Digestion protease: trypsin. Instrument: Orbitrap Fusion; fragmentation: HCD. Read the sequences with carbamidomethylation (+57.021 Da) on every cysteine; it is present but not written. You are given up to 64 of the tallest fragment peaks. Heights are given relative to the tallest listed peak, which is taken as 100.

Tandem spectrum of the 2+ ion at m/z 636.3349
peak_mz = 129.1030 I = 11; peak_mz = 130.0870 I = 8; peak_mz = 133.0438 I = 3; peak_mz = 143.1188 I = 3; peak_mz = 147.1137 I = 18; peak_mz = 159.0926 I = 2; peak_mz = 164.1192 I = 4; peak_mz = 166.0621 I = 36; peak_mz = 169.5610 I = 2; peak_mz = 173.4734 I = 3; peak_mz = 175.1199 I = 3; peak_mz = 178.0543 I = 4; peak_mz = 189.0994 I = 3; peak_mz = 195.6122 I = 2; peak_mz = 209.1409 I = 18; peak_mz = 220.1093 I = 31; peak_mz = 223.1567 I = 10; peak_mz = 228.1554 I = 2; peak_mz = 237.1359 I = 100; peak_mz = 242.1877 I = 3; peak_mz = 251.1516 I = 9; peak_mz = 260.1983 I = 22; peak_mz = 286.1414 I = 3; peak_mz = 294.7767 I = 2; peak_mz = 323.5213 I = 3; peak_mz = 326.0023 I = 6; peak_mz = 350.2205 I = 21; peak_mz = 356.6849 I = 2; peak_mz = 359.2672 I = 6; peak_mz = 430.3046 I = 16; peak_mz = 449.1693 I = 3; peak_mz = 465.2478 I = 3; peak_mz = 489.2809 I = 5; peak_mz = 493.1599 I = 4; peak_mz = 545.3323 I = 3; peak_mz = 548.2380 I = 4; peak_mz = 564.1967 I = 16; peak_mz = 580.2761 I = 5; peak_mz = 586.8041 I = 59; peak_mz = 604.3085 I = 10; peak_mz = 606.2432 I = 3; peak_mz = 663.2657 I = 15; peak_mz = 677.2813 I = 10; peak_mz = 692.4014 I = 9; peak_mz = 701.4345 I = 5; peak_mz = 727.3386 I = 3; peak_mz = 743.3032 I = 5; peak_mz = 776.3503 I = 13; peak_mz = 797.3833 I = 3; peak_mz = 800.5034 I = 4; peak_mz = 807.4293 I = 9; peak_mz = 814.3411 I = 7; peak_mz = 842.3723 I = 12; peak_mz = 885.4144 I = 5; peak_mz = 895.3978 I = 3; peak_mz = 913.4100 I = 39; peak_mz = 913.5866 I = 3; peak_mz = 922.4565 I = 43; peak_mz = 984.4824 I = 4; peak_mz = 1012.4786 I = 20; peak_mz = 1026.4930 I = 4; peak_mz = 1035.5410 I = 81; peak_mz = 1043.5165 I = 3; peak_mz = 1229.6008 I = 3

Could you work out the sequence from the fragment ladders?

From precursor m/z 636.3349 and charge 2+, the neutral mass comes to 1270.655 Da.

Reading from the C-terminal end, the y series starts at water plus a proton (19.018):
y1 147.1137: +128.0959 = K
y2 260.1983: +113.0846 = L/I
y3 359.2672: +99.0689 = V
y4 430.3046: +71.0374 = A
y5 545.3323: +115.0277 = D
y6 692.4014: +147.0691 = F
y7 807.4293: +115.0279 = D
y8 922.4565: +115.0272 = D
y9 1035.5410: +113.0845 = L/I
Gap between the last y ion and the whole peptide (MH+): 236.12 = a gap, perhaps H + V

b ladder, starting at 1.007 for a proton, read from the N-terminus:
b2 237.1359: +236.1286 = a gap, perhaps H + V
b3 350.2205: +113.0846 = L/I
b4 465.2478: +115.0273 = D
b5 580.2761: +115.0283 = D
b6 727.3386: +147.0625 = F
b7 842.3723: +115.0337 = D
b8 913.4100: +71.0377 = A
b9 1012.4786: +99.0686 = V
The whole peptide (MH+ - H2O) lies 241.17 above the last b ion, matching a gap, perhaps K + L/I

Reading, N- to C-terminus: {236.1286}LDDFDAVLK (unresolved stretches are given as masses). Each L may be isoleucine.

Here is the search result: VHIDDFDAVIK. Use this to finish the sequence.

The gap of 236.1286 is VH, calculated 236.127.
Whole peptide: calculated 1270.656 Da, measured 1270.655.

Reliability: confident
Explained peaks: 237.1359 = b2; 1035.5410 = y9; 586.8041 = y10²⁺; 922.4565 = y8; 913.4100 = b8; 260.1983 = y2; 350.2205 = b3; 1012.4786 = b9; 209.1409 = a2; 147.1137 = y1; 430.3046 = y4; 842.3723 = b7; 129.1030 = y1-H2O; 223.1567 = internal HI-CO; 692.4014 = y6; 807.4293 = y7; 251.1516 = internal HI; 130.0870 = y1-NH3; 359.2672 = y3; 580.2761 = b5; 885.4144 = a8; 984.4824 = a9; 493.1599 = internal DDFD; 449.1693 = internal DFDA; 545.3323 = y5; 895.3978 = b8-H2O; 465.2478 = b4; 727.3386 = b6; 242.1877 = y2-H2O; 286.1414 = internal DAV